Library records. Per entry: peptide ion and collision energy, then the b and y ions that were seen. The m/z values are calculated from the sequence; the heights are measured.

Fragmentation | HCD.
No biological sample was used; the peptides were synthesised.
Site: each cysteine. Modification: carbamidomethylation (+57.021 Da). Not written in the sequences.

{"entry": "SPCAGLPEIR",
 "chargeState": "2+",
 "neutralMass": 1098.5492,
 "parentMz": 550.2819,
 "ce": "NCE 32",
 "peakList": [[175.119, 10, "y1"], [185.092, 19, "b2"], [288.203, 35, "y2"], [345.123, 31, "b3"], [416.160, 12, "b4"], [417.246, 2, "y3"], [458.239, 8, "y8²⁺"], [473.181, 6, "b5"], [506.766, 57, "y9²⁺"], [514.298, 79, "y4"], [586.265, 7, "b6"], [627.382, 14, "y5"], [684.404, 100, "y6"], [755.441, 90, "y7"], [812.361, 2, "b8"], [915.472, 76, "y8"], [925.445, 1, "b9"], [1012.524, 1, "y9"]]}

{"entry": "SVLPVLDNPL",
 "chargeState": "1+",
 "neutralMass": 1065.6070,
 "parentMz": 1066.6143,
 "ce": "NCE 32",
 "peakList": [[187.108, 25, "b2"], [229.155, 100, "y2"], [300.192, 34, "b3"], [343.198, 28, "y3"], [397.245, 36, "b4"], [496.313, 39, "b5"], [571.309, 12, "y5"], [609.397, 13, "b6"], [724.424, 11, "b7"], [767.430, 83, "y7"], [838.467, 15, "b8"], [880.514, 13, "y8"]]}

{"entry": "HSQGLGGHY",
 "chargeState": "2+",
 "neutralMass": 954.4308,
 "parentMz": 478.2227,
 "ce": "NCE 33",
 "peakList": [[182.081, 83, "y1"], [225.098, 97, "b2"], [319.140, 76, "y2"], [376.162, 20, "y3"], [387.686, 32, "b8²⁺"], [410.178, 15, "b4"], [433.183, 38, "y4"], [523.262, 20, "b5"], [580.284, 11, "b6"], [603.289, 53, "y6"], [637.305, 100, "b7"], [774.364, 16, "b8"], [818.379, 75, "y8"]]}